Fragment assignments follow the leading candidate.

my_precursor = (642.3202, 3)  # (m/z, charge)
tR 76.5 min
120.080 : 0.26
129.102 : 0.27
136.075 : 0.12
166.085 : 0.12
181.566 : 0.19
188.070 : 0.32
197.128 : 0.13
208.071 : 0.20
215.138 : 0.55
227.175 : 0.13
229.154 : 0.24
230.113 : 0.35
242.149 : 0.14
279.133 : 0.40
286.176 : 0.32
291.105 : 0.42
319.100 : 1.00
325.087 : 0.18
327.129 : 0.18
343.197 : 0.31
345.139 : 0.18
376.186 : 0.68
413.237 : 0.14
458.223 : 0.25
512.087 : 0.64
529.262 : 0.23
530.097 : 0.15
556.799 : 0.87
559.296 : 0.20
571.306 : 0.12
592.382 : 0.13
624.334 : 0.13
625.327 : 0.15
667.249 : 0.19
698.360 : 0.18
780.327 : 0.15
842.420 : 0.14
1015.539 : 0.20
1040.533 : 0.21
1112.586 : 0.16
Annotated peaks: 120.080: F immonium | 166.085: y_1 | 215.138: a_2 | 592.382: y_5 | 1040.533: y_9
Top candidate: EISPTEEVGDFEVKAKF - 0.60
Observed mass: 1923.939 Da

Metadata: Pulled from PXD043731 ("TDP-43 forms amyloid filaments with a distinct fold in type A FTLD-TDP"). The sample was sourced from Homo sapiens. The protein sample was treated with chymotrypsin for digestion. Acquisition details: instrument Orbitrap Eclipse, fragmentation HCD.